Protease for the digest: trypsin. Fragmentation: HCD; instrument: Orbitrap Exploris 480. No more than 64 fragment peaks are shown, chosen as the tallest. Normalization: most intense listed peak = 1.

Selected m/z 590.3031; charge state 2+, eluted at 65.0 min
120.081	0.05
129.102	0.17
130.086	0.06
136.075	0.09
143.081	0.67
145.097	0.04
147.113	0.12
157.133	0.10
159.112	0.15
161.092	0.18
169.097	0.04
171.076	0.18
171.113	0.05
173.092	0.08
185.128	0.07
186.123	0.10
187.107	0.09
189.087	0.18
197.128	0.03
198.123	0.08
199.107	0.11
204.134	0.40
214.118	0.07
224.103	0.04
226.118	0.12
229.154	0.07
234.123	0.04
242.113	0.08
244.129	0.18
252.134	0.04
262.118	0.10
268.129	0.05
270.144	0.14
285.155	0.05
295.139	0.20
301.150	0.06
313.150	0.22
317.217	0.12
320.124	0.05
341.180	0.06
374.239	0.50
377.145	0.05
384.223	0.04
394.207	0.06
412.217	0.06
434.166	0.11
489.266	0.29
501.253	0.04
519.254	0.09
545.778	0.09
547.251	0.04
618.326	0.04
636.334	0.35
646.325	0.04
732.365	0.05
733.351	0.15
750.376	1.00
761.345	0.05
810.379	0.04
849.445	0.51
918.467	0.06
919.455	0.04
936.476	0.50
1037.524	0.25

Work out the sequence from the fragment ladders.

Precursor (2+) at m/z 590.3031: neutral mass 1178.592 Da.

y series, read from the C-terminus, beginning at water plus a proton (19.018):
y1 147.113: +128.095 = K
y2 204.134: +57.021 = G
y3 317.217: +113.083 = L/I
y4 374.239: +57.022 = G
y5 489.266: +115.027 = D
y6 636.334: +147.068 = F
y7 750.376: +114.042 = N
y8 849.445: +99.069 = V
y9 936.476: +87.031 = S
y10 1037.524: +101.048 = T
Last y -> MH+ (whole peptide): 142.07 = perhaps A + A

b series from the N-terminal end, starting value H+ (1.007):
b2 143.081: +142.074 = perhaps A + A
b3 244.129: +101.048 = T

Sequence with mass gaps: <142.074>TSVNFDGLGK. I and L are not distinguished.

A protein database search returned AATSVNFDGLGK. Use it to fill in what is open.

142.074 Da is AA, whose residues add up to 142.074.
Total: 1178.593 Da calculated, 1178.592 Da from the precursor.

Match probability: 99%
Fragment annotation: [(120.08, "Imm-F"), (129.10, "y1-H2O"), (130.09, "y1-NH3"), (143.08, "b2"), (145.10, "internal AT-CO"), (147.11, "y1"), (161.09, "internal TS-CO"), (171.08, "internal TS-H2O"), (171.11, "internal GL"), (173.09, "internal AT"), (186.12, "y2-H2O"), (187.11, "y2-NH3"), (189.09, "internal TS"), (204.13, "y2"), (214.12, "internal VN"), (226.12, "b3-H2O"), (234.12, "internal NF-CO"), (244.13, "b3"), (262.12, "internal NF"), (301.15, "internal SVN"), (313.15, "b4-H2O"), (317.22, "y3"), (320.12, "internal FDG"), (374.24, "y4"), (377.15, "internal NFD"), (412.22, "b5-H2O"), (434.17, "internal NFDG"), (489.27, "y5"), (545.78, "y11-H2O++"), (618.33, "y6-H2O"), (636.33, "y6"), (732.37, "y7-H2O"), (733.35, "y7-NH3"), (750.38, "y7"), (849.45, "y8"), (918.47, "y9-H2O"), (919.46, "y9-NH3"), (936.48, "y9"), (1037.52, "y10")]